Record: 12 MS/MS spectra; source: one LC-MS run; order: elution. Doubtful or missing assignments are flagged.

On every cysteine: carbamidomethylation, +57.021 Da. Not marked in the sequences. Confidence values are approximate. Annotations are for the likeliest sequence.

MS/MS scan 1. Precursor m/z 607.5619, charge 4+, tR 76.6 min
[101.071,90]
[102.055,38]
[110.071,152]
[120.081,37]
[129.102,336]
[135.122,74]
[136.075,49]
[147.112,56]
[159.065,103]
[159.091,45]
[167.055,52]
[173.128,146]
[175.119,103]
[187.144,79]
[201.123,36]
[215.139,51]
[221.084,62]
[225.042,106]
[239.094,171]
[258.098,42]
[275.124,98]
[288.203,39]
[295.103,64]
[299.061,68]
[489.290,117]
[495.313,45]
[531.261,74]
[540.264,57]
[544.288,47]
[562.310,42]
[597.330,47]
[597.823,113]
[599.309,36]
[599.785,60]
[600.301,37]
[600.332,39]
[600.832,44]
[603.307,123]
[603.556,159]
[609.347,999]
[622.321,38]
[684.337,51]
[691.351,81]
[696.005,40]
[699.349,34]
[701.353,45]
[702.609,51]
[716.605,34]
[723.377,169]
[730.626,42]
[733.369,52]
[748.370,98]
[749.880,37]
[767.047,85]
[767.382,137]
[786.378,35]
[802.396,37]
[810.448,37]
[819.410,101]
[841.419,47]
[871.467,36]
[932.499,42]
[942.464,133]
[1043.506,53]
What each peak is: 147.11: y1, 562.31: y4, 691.35: y5, 819.41: y6, 932.50: y7, 699.35: y11^2+, 749.88: y12^2+, 733.37: y18^3+, 767.05: y19^3+, 684.34: b12^2+, 748.37: b13^2+, 129.10: y1-18, 603.31: prec-17^4+, 101.07: Q immonium, 102.06: E immonium, 110.07: H immonium, 603.56: prec-17^4+ 13C, 767.38: y19^3+ 13C
Top candidate: KTLEEEAKTHEAQIQEMRQK [99%]

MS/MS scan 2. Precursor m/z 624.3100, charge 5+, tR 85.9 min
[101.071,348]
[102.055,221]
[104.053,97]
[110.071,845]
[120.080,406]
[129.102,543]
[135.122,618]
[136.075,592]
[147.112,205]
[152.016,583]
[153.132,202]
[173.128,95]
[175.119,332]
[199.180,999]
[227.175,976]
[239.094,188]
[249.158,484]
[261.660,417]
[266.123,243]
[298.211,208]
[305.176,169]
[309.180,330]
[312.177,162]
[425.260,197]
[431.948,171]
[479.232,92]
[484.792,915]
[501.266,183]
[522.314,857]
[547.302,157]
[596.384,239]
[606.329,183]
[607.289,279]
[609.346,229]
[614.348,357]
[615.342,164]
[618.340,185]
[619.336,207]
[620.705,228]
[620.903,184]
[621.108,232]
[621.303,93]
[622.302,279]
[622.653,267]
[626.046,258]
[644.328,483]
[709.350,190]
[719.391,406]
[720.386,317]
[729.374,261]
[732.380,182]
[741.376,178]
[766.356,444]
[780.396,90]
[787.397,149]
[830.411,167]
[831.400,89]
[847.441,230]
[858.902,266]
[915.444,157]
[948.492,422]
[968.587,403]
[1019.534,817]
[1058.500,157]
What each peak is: 175.12: y1, 312.18: y2, 425.26: y3, 522.31: y4, 261.66: y4^2+, 609.35: y5, 305.18: y5^2+, 780.40: y7, 1058.50: y9, 729.37: y13^2+, 266.12: b2, 479.23: b4, 607.29: b5, 720.39: b6, 644.33: b11^2+, 766.36: b13^2+, 858.90: b15^2+, 915.44: b16^2+, 620.71: prec-17^5+, 101.07: Q immonium, 102.06: E immonium, 110.07: H immonium, 136.08: Y immonium, 620.90: prec-17^5+ 13C, 621.11: prec-17^5+ 13C2, 621.30: prec-17^5+ 13C3
Top candidate: HQNVQLPREGQEDQGLTKDYGNSPLHR isolated at M+1 [90%]

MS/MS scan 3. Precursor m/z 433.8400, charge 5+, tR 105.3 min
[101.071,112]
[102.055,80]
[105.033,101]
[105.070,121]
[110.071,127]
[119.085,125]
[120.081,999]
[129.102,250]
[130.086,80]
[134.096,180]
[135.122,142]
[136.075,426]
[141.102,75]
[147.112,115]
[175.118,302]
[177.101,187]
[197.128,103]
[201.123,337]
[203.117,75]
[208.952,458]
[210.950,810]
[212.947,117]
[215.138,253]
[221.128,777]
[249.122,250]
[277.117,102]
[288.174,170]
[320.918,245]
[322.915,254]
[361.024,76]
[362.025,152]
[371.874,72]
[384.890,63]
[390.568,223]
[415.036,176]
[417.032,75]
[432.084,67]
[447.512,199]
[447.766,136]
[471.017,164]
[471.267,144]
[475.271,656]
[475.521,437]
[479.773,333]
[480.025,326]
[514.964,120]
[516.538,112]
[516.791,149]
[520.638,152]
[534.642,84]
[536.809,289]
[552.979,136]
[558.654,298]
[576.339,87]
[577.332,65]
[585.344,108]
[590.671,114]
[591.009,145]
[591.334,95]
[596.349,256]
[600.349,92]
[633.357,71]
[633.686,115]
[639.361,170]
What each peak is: 175.12: y1, 288.17: y4^2+, 585.34: y9^2+, 390.57: y9^3+, 520.64: y12^3+, 249.12: b2, 576.34: y9-18^2+, 221.13: a2, 102.06: E immonium, 110.07: H immonium, 120.08: F immonium
Top candidate: TFEIN[Deamidated]PRHPLIRDMLRR [85%]; alternatively anything else [15%]

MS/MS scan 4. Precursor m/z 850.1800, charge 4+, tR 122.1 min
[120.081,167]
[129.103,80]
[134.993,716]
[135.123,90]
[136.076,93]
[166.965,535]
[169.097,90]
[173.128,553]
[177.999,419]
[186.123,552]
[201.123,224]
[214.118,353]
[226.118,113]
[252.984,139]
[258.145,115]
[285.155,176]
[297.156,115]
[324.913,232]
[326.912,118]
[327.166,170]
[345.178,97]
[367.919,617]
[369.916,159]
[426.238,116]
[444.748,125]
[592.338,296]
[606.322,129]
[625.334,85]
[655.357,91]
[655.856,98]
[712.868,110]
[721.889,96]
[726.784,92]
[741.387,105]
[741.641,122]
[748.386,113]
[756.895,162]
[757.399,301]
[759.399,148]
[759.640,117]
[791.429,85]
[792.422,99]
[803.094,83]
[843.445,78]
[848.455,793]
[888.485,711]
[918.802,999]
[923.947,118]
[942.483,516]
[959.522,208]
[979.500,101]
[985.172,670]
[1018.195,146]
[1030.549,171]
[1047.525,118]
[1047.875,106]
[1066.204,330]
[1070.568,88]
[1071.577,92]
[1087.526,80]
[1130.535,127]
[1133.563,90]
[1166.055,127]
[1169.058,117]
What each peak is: 712.87: y15^2+, 803.09: y26^3+, 918.80: y29^3+, 942.48: y30^3+, 985.17: y31^3+, 1018.20: y32^3+, 1066.20: y34^3+, 201.12: b2, 258.15: b3, 345.18: b4, 1047.53: b11, 327.17: b4-18, 426.24: b5-18, 625.33: b7-18, 173.13: a2, 297.16: int(QAP), 136.08: Y immonium
Top candidate: SLGSVQAPSYGARPVSSAASVYAGAGGSGSRISVSR isolated at M+1 [45%]; alternatively SLGSVQ[Deamidated]APSYGARPVSSAASVYAGAGGSGSRISVSR [40%]

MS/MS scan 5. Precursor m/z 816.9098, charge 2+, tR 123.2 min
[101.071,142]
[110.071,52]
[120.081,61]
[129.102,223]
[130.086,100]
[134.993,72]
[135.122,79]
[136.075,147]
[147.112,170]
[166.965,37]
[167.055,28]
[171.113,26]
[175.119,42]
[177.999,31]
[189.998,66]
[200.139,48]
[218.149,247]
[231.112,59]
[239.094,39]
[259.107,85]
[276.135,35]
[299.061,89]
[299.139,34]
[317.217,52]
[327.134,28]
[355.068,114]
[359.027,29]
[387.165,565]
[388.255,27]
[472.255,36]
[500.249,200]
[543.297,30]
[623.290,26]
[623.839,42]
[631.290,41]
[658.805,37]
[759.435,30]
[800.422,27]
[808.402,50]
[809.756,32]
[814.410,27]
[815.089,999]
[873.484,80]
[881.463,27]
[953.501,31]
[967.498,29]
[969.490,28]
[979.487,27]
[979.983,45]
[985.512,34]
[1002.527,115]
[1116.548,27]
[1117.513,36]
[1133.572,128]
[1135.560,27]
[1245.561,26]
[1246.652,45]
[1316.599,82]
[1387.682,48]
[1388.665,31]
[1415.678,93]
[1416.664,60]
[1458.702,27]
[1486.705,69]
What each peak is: 147.11: y1, 218.15: y2, 317.22: y3, 388.26: y4, 759.44: y7, 873.48: y8, 1002.53: y9, 1133.57: y10, 1246.65: y11, 259.11: b2, 387.17: b3, 500.25: b4, 631.29: b5, 1117.51: b9, 1245.56: b10, 623.29: b10^2+, 1316.60: b11, 658.81: b11^2+, 1415.68: b12, 1486.71: b13, 129.10: y1-18, 130.09: y1-17, 200.14: y2-18, 985.51: y9-17, 1116.55: y10-17, 231.11: a2, 472.26: a4, 1387.68: a12, 1458.70: a13, 808.40: prec-17^2+, 171.11: int(AV), 276.14: int(FQ), 101.07: Q immonium, 120.08: F immonium
Top candidate: [Gln->pyro-Glu]-QFQLMENSRQAVAK [99%]

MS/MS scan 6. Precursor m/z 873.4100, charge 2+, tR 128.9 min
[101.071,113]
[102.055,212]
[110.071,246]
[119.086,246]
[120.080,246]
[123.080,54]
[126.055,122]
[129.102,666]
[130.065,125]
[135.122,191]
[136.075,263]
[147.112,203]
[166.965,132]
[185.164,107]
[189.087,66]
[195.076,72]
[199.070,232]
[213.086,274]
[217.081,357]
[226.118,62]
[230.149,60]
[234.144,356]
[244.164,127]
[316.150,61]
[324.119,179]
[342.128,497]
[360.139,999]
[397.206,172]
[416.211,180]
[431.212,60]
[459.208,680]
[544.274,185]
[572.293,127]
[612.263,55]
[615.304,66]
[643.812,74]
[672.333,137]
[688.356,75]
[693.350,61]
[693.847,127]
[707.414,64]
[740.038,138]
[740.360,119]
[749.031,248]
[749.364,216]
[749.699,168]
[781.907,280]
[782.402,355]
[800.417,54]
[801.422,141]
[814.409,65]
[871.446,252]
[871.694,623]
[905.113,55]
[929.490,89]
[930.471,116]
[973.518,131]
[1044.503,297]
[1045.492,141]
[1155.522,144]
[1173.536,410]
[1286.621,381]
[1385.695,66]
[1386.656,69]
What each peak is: 147.11: y1, 234.14: y2, 397.21: y3, 544.27: y4, 672.33: y5, 800.42: y6, 1044.50: y8, 1173.54: y9, 1286.62: y10, 643.81: y10^2+, 1385.70: y11, 693.35: y11^2+, 129.10: y1-18, 1155.52: y9-18, 749.36: y12-17^2+, 316.15: int(SEV), 101.07: Q immonium, 102.06: E immonium, 120.08: F immonium, 136.08: Y immonium
Top candidate: [Carbamyl]-TSEVIEDEKQFYSK [99%]

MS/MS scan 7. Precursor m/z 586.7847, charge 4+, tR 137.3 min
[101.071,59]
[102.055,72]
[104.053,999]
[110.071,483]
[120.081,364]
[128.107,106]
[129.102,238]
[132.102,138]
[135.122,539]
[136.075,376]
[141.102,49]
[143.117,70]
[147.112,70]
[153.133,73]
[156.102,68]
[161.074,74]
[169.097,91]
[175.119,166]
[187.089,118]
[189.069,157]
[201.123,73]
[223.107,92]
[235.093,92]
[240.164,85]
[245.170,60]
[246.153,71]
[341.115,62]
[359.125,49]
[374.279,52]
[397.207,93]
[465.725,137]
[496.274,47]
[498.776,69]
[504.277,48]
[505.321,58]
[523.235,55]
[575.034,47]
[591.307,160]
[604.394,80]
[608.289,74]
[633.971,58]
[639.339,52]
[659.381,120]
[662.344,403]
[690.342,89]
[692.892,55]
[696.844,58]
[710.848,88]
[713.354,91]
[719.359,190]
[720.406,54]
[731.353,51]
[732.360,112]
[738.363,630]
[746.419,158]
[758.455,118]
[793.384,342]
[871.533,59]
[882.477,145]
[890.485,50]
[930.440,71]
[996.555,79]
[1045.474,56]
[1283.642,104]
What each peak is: 175.12: y1, 504.28: y4, 591.31: y5, 662.34: y6, 793.38: y7, 930.44: y8, 465.73: y8^2+, 1045.47: y9, 523.24: y9^2+, 608.29: y11^2+, 713.35: y13^2+, 690.34: y19^3+, 719.36: y20^3+, 738.36: y21^3+, 189.07: b2, 731.35: b7, 161.07: a2, 201.12: int(SI), 496.27: int(PLGLD), 102.06: E immonium, 104.05: M immonium, 110.07: H immonium
Top candidate: MGSGIERMGPLGLDHMASSIER [99%]

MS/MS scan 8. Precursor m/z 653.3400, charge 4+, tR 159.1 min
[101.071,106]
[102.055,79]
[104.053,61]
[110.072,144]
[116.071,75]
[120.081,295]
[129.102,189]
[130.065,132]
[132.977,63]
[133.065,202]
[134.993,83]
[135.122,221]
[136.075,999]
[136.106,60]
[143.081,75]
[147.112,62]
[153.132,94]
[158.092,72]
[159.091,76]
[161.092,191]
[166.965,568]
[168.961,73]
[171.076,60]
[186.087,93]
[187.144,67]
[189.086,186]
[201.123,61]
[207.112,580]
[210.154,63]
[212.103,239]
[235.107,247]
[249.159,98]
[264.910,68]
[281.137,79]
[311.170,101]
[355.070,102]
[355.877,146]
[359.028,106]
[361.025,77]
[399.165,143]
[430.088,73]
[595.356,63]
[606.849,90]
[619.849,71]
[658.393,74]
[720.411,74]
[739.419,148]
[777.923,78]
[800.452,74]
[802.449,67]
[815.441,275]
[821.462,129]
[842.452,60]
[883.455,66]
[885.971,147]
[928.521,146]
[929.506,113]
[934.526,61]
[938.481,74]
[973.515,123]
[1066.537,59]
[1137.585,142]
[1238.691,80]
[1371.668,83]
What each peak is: 147.11: y1, 595.36: y5, 815.44: y7, 928.52: y8, 1238.69: y11, 619.85: y11^2+, 235.11: b2, 802.45: b7, 973.52: b9, 1371.67: b12, 129.10: y1-18, 116.07: y2-17^2+, 842.45: b8-17, 207.11: a2, 311.17: int(PNV), 399.17: int(PWD), 101.07: Q immonium, 110.07: H immonium, 136.08: Y immonium, 159.09: W immonium
Top candidate: AYAQIRVGNPWDPNVLYGPLHTK isolated at M+1 [45%]; alternatively AYAQIRVGN[Deamidated]PWDPNVLYGPLHTK [20%]; alternatively AYAQIRVGNPWDPN[Deamidated]VLYGPLHTK [20%]; alternatively anything else [15%]

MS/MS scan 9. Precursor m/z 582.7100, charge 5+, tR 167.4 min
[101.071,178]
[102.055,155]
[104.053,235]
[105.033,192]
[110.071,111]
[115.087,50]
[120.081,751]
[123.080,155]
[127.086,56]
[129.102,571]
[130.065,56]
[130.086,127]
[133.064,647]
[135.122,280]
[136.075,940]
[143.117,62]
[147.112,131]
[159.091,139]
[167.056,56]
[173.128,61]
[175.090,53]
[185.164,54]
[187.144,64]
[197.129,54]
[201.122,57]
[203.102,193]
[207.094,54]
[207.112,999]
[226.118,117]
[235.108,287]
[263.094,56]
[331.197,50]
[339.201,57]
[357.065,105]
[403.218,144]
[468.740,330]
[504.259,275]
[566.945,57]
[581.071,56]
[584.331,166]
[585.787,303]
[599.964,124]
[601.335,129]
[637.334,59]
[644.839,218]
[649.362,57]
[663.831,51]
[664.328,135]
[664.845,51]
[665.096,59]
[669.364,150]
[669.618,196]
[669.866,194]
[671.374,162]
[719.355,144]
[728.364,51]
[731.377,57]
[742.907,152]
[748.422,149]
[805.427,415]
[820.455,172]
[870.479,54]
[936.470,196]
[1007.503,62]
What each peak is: 147.11: y1, 331.20: y3, 601.34: y5, 201.12: y5^3+, 748.42: y6, 805.43: y7, 403.22: y7^2+, 936.47: y8, 468.74: y8^2+, 1007.50: y9, 504.26: y9^2+, 585.79: y10^2+, 663.83: y12^2+, 728.36: y13^2+, 235.11: b2, 671.37: b11^2+, 870.48: b15^2+, 129.10: y1-18, 130.09: y1-17, 731.38: y6-17, 719.36: y13-18^2+, 207.11: a2, 226.12: int(PQ), 339.20: int(PQL), 101.07: Q immonium, 102.06: E immonium, 104.05: M immonium, 120.08: F immonium, 136.08: Y immonium
Top candidate: SFEELRLKPQLLQ[Deamidated]GVYAMGFNRPSK [90%]

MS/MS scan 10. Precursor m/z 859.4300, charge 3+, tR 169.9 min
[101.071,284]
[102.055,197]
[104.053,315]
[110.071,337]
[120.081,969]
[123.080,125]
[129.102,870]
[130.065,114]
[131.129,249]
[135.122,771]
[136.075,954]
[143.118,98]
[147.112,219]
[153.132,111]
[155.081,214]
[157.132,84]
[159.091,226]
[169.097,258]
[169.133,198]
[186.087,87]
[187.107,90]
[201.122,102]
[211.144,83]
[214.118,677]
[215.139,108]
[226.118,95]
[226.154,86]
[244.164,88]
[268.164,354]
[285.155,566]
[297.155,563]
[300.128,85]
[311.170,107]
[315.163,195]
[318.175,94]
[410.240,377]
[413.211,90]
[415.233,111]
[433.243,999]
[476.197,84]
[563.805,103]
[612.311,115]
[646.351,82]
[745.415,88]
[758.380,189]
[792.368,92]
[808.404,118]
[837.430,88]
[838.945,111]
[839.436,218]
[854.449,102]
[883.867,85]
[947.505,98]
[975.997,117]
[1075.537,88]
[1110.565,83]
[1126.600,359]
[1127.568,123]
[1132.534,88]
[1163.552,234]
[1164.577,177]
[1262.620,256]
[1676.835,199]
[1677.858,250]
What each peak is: 147.11: y1, 318.18: y3, 1163.55: y11, 1262.62: y12, 1676.84: y16, 838.95: y16^2+, 214.12: b2, 285.16: b3, 129.10: y1-18, 415.23: int(PFAV), 101.07: Q immonium, 102.06: E immonium, 104.05: M immonium, 120.08: F immonium
Top candidate: VNAAMN[Deamidated]GQLPFAVVGSMDEVKVGNK [75%]; alternatively VNAAMNGQ[Deamidated]LPFAVVGSMDEVKVGNK [10%]; alternatively anything else [15%]

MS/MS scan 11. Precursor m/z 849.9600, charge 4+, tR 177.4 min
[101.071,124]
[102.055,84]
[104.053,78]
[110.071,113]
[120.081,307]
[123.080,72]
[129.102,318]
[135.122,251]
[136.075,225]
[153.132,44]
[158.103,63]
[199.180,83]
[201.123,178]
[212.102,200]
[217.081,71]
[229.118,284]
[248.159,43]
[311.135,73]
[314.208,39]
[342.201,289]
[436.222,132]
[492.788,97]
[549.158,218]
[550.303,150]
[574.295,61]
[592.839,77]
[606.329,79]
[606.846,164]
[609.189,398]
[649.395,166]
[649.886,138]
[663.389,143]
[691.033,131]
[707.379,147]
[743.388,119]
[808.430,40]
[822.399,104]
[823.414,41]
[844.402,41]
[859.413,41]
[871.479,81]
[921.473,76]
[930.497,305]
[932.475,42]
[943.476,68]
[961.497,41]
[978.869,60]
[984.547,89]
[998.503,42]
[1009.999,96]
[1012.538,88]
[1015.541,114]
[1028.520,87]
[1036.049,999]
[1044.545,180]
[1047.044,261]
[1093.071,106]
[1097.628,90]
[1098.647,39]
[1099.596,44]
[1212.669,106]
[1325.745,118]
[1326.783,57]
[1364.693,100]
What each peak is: 248.16: y2, 436.22: y4, 606.33: y6, 707.38: y7, 822.40: y8, 921.47: y9, 930.50: y17^2+, 1093.07: y20^2+, 229.12: b2, 743.39: b7, 871.48: b8, 492.79: b9^2+, 1099.60: b10, 550.30: b10^2+, 1212.67: b11, 606.85: b11^2+, 1325.75: b12, 663.39: b12^2+, 129.10: y1-18, 1015.54: b18-18^2+, 201.12: a2, 314.21: int(TLV), 342.20: int(IDI), 101.07: Q immonium, 102.06: E immonium, 104.05: M immonium
Top candidate: LDSGKELKIDIIPN[Deamidated]PQERTLTLVDTGIGMTK [55%]; alternatively LDSGKELKIDIIPNPQERTLTLVDTGIGMTK isolated at M+1 [35%]

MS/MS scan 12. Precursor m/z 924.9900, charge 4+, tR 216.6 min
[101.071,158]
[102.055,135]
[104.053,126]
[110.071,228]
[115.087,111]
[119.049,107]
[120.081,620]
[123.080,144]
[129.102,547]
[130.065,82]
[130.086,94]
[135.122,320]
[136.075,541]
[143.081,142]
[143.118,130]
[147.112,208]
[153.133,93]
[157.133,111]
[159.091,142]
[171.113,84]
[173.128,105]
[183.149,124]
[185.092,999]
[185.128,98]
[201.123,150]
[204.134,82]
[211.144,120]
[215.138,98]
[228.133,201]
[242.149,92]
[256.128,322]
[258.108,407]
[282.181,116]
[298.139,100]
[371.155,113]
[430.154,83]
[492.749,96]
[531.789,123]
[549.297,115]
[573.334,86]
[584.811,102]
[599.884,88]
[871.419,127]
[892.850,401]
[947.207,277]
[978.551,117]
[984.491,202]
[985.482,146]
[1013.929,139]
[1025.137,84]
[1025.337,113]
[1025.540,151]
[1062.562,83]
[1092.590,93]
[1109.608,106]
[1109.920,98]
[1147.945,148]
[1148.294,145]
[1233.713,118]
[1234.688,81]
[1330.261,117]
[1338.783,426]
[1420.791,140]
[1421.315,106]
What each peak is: 147.11: y1, 599.88: y10^2+, 1233.71: y21^2+, 1338.78: y23^2+, 892.85: y23^3+, 947.21: y24^3+, 1109.61: y29^3+, 1147.95: y30^3+, 185.09: b2, 256.13: b3, 371.16: b4, 129.10: y1-18, 130.09: y1-17, 1330.26: y23-17^2+, 228.13: a3, 258.11: int(AAD), 282.18: int(PIA), 101.07: Q immonium, 102.06: E immonium, 136.08: Y immonium
Top candidate: [Acetyl]-AAADGDDSLYPIAVLIDELRNEDVQLRLNSIKK [90%]

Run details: The sample was sourced from Homo sapiens. Proteomic profiling of the brain-metastatic breast cancer cell line 231-BR, looking for biomarkers and therapeutic targets of brain metastasis. The runs appear to be fractions or samples (S1-S4) with replicate injections. Q-Exactive Plus LC-MS/MS proteomics of cell lysate; S1-S4 are fractions or sample sets, with 'Neg' and 'Pos' probably denoting set labels. Protease for the digest: trypsin. The data were collected using HCD fragmentation.